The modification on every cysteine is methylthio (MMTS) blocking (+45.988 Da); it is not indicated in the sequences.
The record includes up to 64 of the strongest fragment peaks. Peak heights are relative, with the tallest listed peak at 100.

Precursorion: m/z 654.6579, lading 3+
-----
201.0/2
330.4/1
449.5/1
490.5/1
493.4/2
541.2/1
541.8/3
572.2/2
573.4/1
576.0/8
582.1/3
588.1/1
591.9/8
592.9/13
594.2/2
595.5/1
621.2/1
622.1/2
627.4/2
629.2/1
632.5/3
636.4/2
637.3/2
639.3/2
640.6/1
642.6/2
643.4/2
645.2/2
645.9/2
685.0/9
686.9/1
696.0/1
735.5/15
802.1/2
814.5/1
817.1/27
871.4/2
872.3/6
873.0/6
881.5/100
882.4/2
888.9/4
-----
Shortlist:
* TVEYTADPVN[Deamidated]GFNAVVHK (75%)
Assignments:
ion	m/z
y11 2+	591.9
y13 2+	685.0
y14 2+	735.5
y15 2+	817.1
y16 2+	881.5
y16-H2O 2+	872.3

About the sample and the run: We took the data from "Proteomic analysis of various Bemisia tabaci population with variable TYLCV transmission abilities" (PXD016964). Sample species: Bemisia tabaci. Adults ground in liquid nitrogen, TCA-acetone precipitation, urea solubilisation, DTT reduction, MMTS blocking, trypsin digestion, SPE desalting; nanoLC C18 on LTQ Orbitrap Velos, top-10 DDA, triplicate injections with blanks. Conditions of this sample: material: whole adult insects; medium: cotton seedlings. Peptides were generated by digestion with trypsin. The peptides were measured on LTQ Orbitrap Velos. The fragment scans are low resolution (about ±0.5 m/z).